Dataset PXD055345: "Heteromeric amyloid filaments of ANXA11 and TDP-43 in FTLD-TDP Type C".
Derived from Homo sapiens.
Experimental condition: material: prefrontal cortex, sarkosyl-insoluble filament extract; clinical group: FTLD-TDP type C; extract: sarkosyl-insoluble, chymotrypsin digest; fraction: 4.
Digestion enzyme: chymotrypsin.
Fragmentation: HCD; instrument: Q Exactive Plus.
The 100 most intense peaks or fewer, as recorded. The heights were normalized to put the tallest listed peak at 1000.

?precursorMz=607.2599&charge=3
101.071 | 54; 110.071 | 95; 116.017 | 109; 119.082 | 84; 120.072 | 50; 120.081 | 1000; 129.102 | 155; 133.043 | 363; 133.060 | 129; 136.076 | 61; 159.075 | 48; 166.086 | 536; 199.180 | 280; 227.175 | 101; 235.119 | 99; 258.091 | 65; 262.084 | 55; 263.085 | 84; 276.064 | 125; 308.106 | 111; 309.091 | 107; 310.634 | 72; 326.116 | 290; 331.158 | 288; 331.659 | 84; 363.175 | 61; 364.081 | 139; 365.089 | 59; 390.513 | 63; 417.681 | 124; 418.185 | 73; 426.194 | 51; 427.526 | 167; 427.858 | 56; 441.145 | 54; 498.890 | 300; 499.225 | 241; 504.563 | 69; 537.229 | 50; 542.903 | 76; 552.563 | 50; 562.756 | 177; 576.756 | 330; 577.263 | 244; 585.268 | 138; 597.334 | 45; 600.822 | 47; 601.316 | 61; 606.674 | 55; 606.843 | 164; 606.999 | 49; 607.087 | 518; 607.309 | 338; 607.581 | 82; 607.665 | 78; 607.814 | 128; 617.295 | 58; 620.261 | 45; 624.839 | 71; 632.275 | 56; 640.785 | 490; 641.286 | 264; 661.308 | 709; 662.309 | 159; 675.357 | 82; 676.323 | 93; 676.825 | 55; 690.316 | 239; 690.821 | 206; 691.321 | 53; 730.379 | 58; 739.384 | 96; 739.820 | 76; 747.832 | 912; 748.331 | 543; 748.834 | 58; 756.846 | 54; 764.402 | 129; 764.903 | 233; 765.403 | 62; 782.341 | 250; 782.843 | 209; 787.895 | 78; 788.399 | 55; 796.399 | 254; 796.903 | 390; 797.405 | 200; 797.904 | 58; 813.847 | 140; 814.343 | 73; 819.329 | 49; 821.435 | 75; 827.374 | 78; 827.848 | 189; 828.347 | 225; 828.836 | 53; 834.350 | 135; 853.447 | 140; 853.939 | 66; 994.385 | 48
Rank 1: TC(+57.02)KRDPC(+57.02)PHQVDC(+57.02)F
Posterior probability: 99%
Monoisotopic mass: 1818.7600 Da | Precursor mass error: -1.2 ppm | Cleavages seen: 7 of 13 | From protein: Gap junction alpha-1 protein (GJA1, P17302) | Residues: 186-199 | Protein's organism: Homo sapiens | Precursor neutral mass: 1818.758 Da | Order not fixed by the main ion series: T1-C2, K3-D5, P6-H9
Ions assigned: 120.081 = immonium F, 747.832 = b12++, 661.308 = b5, 748.331 = b12++ isotope, 166.086 = y1, 640.785 = b10++, 133.043 = immonium C(cam), 576.756 = b9++, 326.116 = y2, 331.158 = b5++, 641.286 = b10++ isotope, 690.316 = b11++, 828.347 = b13++ isotope, 690.821 = b11++ isotope, 827.848 = b13++, 662.309 = b5 isotope, 276.064 = DC(+57.02) internal, 308.106 = y2-H2O, 235.119 = PH internal, 110.071 = immonium H, 331.659 = b5++ isotope, 258.091 = PC(+57.02) internal, 363.175 = PHQ internal, 748.834 = b12++ 2nd isotope, 632.275 = b10-NH3++, 262.084 = b2, 101.071 = immonium Q, 441.145 = y3, 691.321 = b11++ 2nd isotope, 819.329 = b13-NH3++, 620.261 = PC(+57.02)PHQ internal